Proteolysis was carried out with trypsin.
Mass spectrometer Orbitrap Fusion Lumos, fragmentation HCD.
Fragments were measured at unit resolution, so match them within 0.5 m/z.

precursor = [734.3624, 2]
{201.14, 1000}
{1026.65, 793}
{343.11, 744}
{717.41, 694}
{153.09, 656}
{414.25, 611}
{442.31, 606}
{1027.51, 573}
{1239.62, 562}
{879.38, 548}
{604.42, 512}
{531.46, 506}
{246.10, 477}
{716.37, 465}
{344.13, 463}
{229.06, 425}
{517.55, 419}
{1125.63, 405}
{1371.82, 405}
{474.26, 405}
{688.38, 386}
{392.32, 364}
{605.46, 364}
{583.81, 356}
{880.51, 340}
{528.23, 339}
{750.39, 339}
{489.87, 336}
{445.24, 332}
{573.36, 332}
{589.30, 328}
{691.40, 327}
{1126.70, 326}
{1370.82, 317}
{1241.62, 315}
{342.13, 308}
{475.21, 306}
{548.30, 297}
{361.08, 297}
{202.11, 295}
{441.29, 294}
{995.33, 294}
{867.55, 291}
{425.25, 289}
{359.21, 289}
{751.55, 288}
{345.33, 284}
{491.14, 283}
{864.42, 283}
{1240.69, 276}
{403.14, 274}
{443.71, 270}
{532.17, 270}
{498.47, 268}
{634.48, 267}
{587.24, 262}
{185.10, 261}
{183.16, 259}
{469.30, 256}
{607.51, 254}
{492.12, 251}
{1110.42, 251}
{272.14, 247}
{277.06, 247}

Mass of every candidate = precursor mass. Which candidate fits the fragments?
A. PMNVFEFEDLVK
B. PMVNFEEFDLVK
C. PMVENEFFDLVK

Candidate A. Matched b and y ions: 13 for A, 11 for B and 6 for C.

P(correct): 99%
Ions assigned:
246.10	y2
359.21	y3
474.26	y4
750.39	y6
879.38	y7
1026.65	y8
1125.63	y9
1239.62	y10
1370.82	y11
229.06	b2
343.11	b3
442.31	b4
589.30	b5
425.25	b4-NH3
201.14	a2
880.51	y7 iso1
1027.51	y8 iso1
1126.70	y9 iso1
1240.69	y10 iso1